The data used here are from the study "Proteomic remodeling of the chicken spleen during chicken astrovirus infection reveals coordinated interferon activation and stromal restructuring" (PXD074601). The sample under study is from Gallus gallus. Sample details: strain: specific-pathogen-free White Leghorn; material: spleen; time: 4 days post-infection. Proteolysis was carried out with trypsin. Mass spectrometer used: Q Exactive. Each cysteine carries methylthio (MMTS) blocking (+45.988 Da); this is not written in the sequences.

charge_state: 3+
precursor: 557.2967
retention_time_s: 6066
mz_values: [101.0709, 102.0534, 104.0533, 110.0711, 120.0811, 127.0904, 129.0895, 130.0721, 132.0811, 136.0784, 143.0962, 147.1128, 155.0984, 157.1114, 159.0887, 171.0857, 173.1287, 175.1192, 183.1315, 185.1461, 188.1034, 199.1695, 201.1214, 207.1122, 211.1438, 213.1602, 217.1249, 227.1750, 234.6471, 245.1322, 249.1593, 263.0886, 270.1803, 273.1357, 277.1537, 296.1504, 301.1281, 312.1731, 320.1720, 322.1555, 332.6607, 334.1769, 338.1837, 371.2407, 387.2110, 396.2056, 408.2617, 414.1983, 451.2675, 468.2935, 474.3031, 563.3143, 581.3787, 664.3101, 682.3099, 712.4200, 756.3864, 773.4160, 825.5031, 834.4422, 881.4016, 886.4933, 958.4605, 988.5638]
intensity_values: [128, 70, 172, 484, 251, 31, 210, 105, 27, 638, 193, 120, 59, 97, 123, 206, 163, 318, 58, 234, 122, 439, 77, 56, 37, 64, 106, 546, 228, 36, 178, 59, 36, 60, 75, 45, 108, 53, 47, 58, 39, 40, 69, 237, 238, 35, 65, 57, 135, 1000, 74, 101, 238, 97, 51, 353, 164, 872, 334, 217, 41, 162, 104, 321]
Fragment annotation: y1 +R = 175.12, y3 +PV = 371.24, y4 +P = 468.29, y4^2 = 234.65, y5 +L = 581.38, y6 +M = 712.42, y7 +L = 825.50, y8 +Y = 988.56, y9^2 +H = 563.31, b6 = 682.31, b8 +YL = 958.46, y4-NH3 = 451.27, b6-H2O = 664.31, b6-H2O^2 = 332.66, a2 = 188.10, int. LP = 211.14, int. LM = 245.13, int. YL-CO = 249.16, int. HY-CO = 273.14, int. YL = 277.15, int. HY = 301.13, int. SIH-H2O = 320.17, int. SIH = 338.18, immonium M = 104.05, immonium H = 110.07, immonium Y = 136.08
Peptide call: NTESIHYLMLPPVR
Confidence: 0.99
PTMs: none; Molecular formula: C75H120N20O21S; Bonds covered: 8 of 13; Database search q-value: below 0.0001; Organism: Gallus gallus